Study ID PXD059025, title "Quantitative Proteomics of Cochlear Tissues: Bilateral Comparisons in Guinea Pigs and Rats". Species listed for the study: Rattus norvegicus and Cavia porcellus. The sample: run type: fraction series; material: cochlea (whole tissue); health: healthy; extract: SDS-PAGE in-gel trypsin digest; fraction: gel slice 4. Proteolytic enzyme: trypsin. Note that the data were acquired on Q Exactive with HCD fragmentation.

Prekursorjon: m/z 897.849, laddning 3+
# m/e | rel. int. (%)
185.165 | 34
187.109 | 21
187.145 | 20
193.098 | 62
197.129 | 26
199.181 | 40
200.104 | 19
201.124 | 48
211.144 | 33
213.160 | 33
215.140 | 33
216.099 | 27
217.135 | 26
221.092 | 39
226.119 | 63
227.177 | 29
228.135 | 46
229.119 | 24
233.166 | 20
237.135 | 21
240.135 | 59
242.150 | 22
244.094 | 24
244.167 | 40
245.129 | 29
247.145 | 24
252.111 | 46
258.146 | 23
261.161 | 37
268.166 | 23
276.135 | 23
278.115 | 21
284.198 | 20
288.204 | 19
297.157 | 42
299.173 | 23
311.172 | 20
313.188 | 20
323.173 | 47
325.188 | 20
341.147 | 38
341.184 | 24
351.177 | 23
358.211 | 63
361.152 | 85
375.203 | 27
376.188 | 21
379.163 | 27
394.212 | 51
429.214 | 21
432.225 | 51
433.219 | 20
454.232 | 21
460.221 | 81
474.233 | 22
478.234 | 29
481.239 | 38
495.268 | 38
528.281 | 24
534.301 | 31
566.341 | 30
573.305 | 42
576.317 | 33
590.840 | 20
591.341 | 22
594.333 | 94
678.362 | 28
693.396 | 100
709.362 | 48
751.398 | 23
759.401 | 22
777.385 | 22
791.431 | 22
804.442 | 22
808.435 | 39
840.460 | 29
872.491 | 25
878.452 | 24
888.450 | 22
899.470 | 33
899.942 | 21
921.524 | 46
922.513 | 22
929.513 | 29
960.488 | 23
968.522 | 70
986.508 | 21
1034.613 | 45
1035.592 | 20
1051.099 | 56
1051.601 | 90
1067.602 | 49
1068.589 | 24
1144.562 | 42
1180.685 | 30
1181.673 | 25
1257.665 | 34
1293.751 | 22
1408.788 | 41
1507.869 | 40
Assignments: [(244.167, "y2 +PK"), (358.211, "y3 +N"), (495.268, "y4 +H"), (594.333, "y5 +V"), (709.362, "y6 +D"), (808.435, "y7 +V"), (921.524, "y8 +L"), (1034.613, "y9 +L"), (1408.788, "y12 +FQV"), (1507.869, "y13 +V"), (1051.099, "y19++"), (221.092, "b2 +GY"), (278.115, "b3 +G"), (379.163, "b4 +T"), (478.234, "b5 +V"), (341.184, "y3-NH3"), (361.152, "b4-H2O"), (460.221, "b5-H2O"), (573.305, "b6-H2O"), (193.098, "a2"), (240.135, "GTV-H2O internal"), (258.146, "GTV internal"), (297.157, "PQA internal"), (323.173, "PPQ internal"), (351.177, "VHN internal"), (375.203, "VFQ internal"), (394.212, "PPQA internal"), (481.239, "PPQAS internal"), (1051.601, "y19++ 13C")]
Peptide: GYGTVIPPQASLVFQVLLVDVHNPK, 0.90
PTMs: none
Theoretical neutral mass: 2690.4796 Da
Cleavages seen: 15 of 24
Protein: peptidylprolyl isomerase (FKBP10, A0A286XN39)
Residues: 236-260
Neutral mass: 2690.525 Da
Order taken from the database: G1-Y2, P7-L12, F14-V16, P24-K25